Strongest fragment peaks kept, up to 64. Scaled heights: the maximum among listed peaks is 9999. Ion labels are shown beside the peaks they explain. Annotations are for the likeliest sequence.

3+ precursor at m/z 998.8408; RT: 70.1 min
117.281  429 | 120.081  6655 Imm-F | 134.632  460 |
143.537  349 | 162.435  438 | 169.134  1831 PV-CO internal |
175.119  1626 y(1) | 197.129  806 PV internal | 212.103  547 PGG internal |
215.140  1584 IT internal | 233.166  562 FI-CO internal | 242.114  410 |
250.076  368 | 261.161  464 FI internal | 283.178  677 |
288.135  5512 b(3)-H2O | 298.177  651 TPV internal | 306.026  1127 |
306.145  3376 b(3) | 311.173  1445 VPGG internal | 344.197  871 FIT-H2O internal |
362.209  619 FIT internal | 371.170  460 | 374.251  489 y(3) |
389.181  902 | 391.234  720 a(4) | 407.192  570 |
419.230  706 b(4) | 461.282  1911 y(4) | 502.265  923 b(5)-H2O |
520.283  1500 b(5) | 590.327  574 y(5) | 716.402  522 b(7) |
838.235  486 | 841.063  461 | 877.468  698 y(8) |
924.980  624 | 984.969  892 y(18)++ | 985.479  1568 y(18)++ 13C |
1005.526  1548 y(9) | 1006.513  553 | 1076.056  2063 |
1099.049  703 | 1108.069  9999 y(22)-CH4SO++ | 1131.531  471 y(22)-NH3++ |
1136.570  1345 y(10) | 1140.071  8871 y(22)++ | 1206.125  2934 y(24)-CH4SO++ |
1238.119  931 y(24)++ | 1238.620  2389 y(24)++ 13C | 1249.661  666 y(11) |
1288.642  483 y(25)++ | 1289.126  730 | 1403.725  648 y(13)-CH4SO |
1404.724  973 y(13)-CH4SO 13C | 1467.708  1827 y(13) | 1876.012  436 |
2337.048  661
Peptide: ASFITPVPGGVGPM[Oxidation]TVAM[Oxidation]LMQSTVESAKR
Confidence: very high
Modified residues: oxidation on M14 and oxidation on M18; Chemical formula: C129H216N34O41S3; Calculated mass: 2993.5024 Da; Error: -0.6 ppm; Species: Homo sapiens; Precursor neutral mass: 2993.501 Da

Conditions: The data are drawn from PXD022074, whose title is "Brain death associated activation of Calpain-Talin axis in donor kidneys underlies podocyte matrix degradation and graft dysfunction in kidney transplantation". The material is from Homo sapiens. Sample details: run type: fraction series; material: kidney cortex biopsy, pooled; fraction: gel slice 07. The sample was digested using trypsin. Run on Q Exactive HF.